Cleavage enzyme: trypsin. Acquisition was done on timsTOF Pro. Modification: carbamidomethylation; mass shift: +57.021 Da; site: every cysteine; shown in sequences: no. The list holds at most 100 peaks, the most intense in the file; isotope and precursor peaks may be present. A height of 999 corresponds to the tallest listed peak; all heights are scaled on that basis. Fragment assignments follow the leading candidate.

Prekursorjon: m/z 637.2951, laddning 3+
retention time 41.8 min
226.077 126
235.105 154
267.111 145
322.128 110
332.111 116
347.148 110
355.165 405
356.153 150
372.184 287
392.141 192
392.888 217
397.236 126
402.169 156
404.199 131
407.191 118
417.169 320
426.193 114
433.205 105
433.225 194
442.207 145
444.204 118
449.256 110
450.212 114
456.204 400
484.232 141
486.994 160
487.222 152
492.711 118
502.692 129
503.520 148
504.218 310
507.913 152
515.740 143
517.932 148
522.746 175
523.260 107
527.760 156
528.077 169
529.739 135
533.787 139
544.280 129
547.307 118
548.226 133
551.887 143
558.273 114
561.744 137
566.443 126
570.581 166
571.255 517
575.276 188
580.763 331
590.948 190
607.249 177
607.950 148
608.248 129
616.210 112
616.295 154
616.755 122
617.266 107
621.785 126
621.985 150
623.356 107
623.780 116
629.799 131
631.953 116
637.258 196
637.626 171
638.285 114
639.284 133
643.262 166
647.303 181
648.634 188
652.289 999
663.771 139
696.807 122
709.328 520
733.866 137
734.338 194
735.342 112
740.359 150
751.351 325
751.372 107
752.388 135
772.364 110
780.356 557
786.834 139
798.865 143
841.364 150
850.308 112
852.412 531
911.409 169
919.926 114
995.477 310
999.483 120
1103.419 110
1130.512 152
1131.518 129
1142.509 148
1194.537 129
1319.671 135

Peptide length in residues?
16 residues.

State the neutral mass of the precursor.
It comes to 1908.863 Da, via (m/z − 1.00728) × 3.

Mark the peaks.
355.165	b6(2+)
372.184	y3-H2O
426.193	b4-H2O
444.204	b4
456.204	b8(2+)
487.222	y4-H2O
523.260	int KEQH
529.739	b9(2+)
571.255	b10-H2O(2+)
575.276	y14(3+)
629.799	b11(2+)
652.289	y5
709.328	b6
734.338	y6-NH3
735.342	y6-NH3 isotope
751.372	y6
780.356	b7
852.412	y7
911.409	b8
919.926	y15(2+)
999.483	y8
1130.512	y9
1131.518	y9 isotope
1142.509	b10-NH3

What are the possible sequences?
ADKEQHAMFTVFDENK (0.99)